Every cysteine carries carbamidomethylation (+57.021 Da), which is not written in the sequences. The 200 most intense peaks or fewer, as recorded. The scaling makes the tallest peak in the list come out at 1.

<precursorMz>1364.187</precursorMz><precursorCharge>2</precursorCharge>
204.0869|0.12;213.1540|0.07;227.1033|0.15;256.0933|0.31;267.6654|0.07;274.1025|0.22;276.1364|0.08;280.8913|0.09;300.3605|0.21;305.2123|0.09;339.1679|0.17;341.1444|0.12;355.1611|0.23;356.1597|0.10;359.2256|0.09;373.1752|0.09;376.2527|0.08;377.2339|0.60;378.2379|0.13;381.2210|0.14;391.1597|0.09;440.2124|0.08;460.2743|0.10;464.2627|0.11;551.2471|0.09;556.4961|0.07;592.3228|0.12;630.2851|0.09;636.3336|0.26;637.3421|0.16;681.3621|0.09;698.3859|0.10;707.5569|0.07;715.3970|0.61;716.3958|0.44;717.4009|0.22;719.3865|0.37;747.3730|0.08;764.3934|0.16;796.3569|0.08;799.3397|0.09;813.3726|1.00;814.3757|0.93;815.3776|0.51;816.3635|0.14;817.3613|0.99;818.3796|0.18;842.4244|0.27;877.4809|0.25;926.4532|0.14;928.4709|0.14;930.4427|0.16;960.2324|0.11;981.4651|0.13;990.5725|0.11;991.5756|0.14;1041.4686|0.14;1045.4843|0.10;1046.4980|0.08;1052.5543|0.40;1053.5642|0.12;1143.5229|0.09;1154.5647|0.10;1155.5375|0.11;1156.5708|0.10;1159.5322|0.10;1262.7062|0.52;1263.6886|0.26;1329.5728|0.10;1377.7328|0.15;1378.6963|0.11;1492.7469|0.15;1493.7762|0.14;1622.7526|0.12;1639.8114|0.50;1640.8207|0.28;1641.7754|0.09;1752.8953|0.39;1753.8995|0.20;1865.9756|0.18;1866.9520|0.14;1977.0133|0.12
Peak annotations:
* 377.2339 = y3 +PEK[+4.0251]
* 592.3228 = y5 +SQ
* 842.4244 = y7 +SY
* 1052.5543 = y9 +PI
* 1262.7062 = y11 +PL
* 1377.7328 = y12 +D
* 1492.7469 = y13 +D
* 1639.8114 = y14 +F
* 1752.8953 = y15 +I
* 1865.9756 = y16 +I
* 359.2256 = y3-H2O
* 1977.0133 = y17-NH3
* 636.3336 = b6-H3PO4
* 764.3934 = b7-H3PO4
* 877.4809 = b8-H3PO4
* 990.5725 = b9-H3PO4
* 341.1444 = int(PEN)
* 355.1611 = int(QPE)
* 440.2124 = int(PENV)
* 378.2379 = y3 M+1
* 637.3421 = b6-H3PO4 M+1
* 991.5756 = b9-H3PO4 M+1
* 1053.5642 = y9 M+1
* 1640.8207 = y14 M+1
* 1753.8995 = y15 M+1
Suggested sequence: IT[+79.9663]PENVQIIFDDPLPISYSQPEK[+4.0251]
Assignment confidence: 0.90
Modified residues: phosphorylation on T2 and a SILAC label on K23
Elemental formula: C121H184[2H]4N27O42P
Monoisotopic mass: 2726.3394 Da
Explained intensity: 34%
Bonds covered: 10 of 22
From protein: Ankyrin repeat domain-containing protein 17 (ANKRD17, O75179)
Organism: Homo sapiens
Residues the ladder does not order: I1-Q7, P13-L14, P15-I16, S17-Y18, S19-Q20, P21-K23

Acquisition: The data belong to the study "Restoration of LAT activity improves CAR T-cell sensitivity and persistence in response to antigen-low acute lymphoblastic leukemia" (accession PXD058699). Organism of origin: Homo sapiens. Sample conditions: strain: Jurkat (CD22BBz CAR clone) co-incubated with NALM6; material: cells; time: 15 min co-incubation; extract: phosphopeptides (TiO2 and Fe-NTA enrichment); fraction: high pH fraction 6. The proteins underwent trypsin digestion. MS instrument: Q Exactive HF-X | fragmentation: HCD.